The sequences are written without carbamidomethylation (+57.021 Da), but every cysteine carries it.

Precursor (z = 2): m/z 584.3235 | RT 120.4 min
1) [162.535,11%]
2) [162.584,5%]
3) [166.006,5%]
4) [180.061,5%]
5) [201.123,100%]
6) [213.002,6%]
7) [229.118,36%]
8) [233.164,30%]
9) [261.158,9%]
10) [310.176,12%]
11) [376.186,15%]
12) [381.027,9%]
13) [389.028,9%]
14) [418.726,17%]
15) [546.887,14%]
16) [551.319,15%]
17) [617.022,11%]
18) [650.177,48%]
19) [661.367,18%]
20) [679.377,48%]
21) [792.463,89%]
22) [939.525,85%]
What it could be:
1. DLFLQQLYK - very strong
Elemental formula: C56H86N12O15; Calculated monoisotopic mass: 1166.6336 Da; Error: -1.0 ppm; Share of listed intensity explained: 73%; Cleavages seen: 5 of 8; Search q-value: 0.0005; Protein match: LOW QUALITY PROTEIN: AT-rich interactive domain-containing protein 4A-like (LOC113060687, A0A6P6LM14); Position in protein: 313-321; Residues whose order the peaks leave open: D1-L2, Q6-L7, Y8-K9
Labelled peaks: 310.176 is y2, 551.319 is y4, 679.377 is y5, 792.463 is y6, 939.525 is y7, 229.118 is b2, 376.186 is b3, 201.123 is a2, 233.164 is int LF-CO, 261.158 is int LF

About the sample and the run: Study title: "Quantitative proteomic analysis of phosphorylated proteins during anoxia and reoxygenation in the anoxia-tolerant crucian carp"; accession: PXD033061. Organism: Carassius carassius. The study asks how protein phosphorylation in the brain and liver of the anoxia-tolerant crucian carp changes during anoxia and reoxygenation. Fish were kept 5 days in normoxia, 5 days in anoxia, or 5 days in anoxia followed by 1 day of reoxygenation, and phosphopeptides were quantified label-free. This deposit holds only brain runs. Experimental condition: material: brain; extract: phosphopeptides (TiO2 enrichment). Cleavage enzyme: trypsin. Data acquired on Q Exactive.